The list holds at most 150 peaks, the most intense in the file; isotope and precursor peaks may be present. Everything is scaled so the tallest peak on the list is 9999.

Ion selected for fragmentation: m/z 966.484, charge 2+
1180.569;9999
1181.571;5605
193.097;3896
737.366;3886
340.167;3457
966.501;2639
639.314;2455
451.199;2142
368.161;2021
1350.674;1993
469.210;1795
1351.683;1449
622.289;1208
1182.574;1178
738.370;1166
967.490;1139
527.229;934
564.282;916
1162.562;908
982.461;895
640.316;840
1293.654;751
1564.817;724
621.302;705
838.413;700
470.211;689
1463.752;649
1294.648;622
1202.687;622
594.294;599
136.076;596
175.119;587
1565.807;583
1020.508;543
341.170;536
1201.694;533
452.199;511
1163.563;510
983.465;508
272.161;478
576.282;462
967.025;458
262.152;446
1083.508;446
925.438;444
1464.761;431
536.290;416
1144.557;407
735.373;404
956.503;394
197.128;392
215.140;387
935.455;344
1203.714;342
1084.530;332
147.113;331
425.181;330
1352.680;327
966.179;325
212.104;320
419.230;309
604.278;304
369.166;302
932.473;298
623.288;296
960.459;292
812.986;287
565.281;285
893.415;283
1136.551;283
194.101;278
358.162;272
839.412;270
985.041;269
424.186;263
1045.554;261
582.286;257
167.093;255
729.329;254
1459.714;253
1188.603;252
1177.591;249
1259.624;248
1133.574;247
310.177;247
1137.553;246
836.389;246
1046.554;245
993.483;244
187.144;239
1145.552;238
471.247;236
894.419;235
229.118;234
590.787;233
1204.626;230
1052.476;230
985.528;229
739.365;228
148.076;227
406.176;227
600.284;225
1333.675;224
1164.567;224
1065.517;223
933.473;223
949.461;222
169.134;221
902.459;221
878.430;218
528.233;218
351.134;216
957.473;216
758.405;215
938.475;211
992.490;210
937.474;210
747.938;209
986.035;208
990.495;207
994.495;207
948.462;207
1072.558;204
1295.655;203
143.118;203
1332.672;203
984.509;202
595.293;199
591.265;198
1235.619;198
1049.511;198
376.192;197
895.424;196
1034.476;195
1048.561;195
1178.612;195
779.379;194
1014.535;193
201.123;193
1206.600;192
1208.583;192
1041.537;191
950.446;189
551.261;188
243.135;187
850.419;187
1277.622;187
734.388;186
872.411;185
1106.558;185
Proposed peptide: (+57.02)-YFTLGLPTGSTPLGC(+57.02)YK
Estimated probability: 0.35
Lower-ranked matches: none close
Precursor neutral mass: 1930.953 Da
Ions assigned:
imm. Y	136.076
y1+	147.113
internal TL-CO	187.144
a1+	193.097
a1+ iso1	194.101
internal TL-H2O	197.128
internal TL	215.140
internal TLG	272.161
y2+	310.177
a2+	340.167
a2+ iso1	341.170
b2+	368.161
b2+ iso1	369.166
internal FTLG	419.230
b3-H2O+	451.199
y3-H2O+	452.199
b3+	469.210
b3+ iso1	470.211
y4+	527.229
y4+ iso1	528.233
b4-H2O+	564.282
b4-H2O+ iso1	565.281
y11++	590.787
b5-H2O+	621.302
b5+	639.314
b5+ iso1	640.316
b6-H2O+	734.388
y6+	737.366
y6+ iso1	738.370
y7+	838.413
y7+ iso1	839.412
y8+	925.438
p-H2O++	957.473
y9+	982.461
y9+ iso1	983.465
y10+	1083.508
y11-H2O+	1162.562
y11-H2O+ iso1	1163.563
y11-H2O+ iso2	1164.567
b11-H2O+	1177.591
y11+	1180.569
y11+ iso1	1181.571
y11+ iso2	1182.574
y12+	1293.654
y12+ iso1	1294.648
y12+ iso2	1295.655
y13-H2O+	1332.672
y13-H2O+ iso1	1333.675
y13+	1350.674
y13+ iso1	1351.683
y13+ iso2	1352.680
y14+	1463.752
y14+ iso1	1464.761
y15+	1564.817
y15+ iso1	1565.807

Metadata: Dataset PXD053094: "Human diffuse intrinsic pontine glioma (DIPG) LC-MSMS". The sample was taken from Homo sapiens. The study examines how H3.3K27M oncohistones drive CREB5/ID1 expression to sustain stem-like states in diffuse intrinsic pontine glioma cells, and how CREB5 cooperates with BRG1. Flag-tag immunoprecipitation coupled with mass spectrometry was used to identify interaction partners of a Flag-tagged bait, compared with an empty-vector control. The sample: material: anti-Flag immunoprecipitate from whole-cell lysate; extract: Flag affinity pull-down, SDS-PAGE gel bands. Digestion was done with trypsin. MS2 spectra: HCD, acquired on Q Exactive HF.